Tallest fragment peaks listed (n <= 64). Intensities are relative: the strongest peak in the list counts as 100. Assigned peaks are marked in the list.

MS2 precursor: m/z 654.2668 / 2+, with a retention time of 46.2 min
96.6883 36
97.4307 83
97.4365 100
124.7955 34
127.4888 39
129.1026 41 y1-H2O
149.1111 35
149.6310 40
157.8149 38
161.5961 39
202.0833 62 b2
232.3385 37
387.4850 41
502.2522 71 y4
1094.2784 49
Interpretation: SNDSTDGEPEEK [60%]
Measured neutral mass: 1306.519 Da

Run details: Sample from Mus musculus. Peptides were generated by digestion with trypsin. MS2 spectra: HCD, acquired on Q Exactive Plus.